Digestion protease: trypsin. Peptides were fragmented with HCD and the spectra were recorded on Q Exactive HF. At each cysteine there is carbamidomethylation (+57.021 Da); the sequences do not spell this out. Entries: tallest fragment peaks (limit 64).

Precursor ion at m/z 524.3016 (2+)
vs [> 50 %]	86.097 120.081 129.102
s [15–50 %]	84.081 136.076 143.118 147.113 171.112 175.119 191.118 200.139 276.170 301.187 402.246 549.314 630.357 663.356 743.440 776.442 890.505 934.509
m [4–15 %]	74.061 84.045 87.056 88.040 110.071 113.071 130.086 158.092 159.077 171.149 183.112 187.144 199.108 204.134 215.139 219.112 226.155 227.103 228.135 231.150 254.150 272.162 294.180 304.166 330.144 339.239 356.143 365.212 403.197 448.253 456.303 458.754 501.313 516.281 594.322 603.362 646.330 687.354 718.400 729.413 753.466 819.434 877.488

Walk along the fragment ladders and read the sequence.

Given a precursor m/z of 524.3016 and a charge of 2+, the neutral mass equals 1046.589 Da.

y ladder, starting at 19.018 for water plus a proton, read from the C-terminus:
y1 175.119: +156.101 = R
y ion 402.246: +227.127 = a mass that would fit A + R, or L/I + N, or Q + V
y ion 549.314: +147.068 = F
y ion 663.356: +114.042 = N
y ion 776.442: +113.086 = L/I
y ion 877.488: +101.046 = T
y ion 934.509: +57.021 = G
Last y -> MH+ (whole peptide): 113.09 = L/I

b series (read from the N-terminus; start 1.007, a proton):
b2 171.112: +170.105 = a mass that would fit A + V, or G + L/I
b3 272.162: +101.050 = T

Combined: LGTLNF<gap 227.127>R. These steps give only the mass of each gap. Any L could be I.

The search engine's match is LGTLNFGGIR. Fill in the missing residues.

227.127 = GGI (calculated 227.127)
The whole peptide comes to 1046.587 Da, against 1046.589 measured.

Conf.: 99%
Matched peaks: T immonium (74.061) | L/I immonium (86.097) | N immonium (87.056) | F immonium (120.081) | a2 (143.118) | y1-NH3 (158.092) | b2 (171.112) | y1 (175.119) | internal GGI (228.135) | b3-H2O (254.150) | b3 (272.162) | y4 (402.246) | y9-H2O²⁺ (458.754) | y5 (549.314) | y6-NH3 (646.330) | y6 (663.356) | y7 (776.442) | y8 (877.488) | y9 (934.509)